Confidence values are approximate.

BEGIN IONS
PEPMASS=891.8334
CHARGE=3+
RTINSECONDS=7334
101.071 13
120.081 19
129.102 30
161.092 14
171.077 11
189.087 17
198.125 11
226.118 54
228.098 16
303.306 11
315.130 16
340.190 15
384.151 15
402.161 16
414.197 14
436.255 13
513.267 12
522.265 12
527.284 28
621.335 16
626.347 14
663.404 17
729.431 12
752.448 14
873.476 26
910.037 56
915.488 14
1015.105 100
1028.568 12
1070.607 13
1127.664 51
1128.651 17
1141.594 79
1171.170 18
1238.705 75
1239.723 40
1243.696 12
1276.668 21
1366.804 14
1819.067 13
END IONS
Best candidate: STGSSPQPLPELIKPLLADQLNNLK (fairly confident, 90%)
Elemental formula: C119H201N31O38 | Bond coverage: 10 of 24
Matched peaks: 729.431 = y6+; 915.488 = y8+; 1028.568 = y9+; 1238.705 = y11+; 1366.804 = y12+; 1819.067 = y16+; 910.037 = y16++; 1015.105 = y18++; 1127.664 = y20++; 1171.170 = y21++; 189.087 = b2+; 129.102 = y1-H2O+; 171.077 = b2-H2O+; 228.098 = b3-H2O+; 315.130 = b4-H2O+; 402.161 = b5-H2O+; 161.092 = a2+; 198.125 = internal-PQ-CO; 226.118 = internal-PQ; 436.255 = internal-PQPL; 663.404 = internal-PLPELI; 101.071 = imm Q

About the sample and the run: Protein cleavage by trypsin. The spectra were recorded with HCD fragmentation.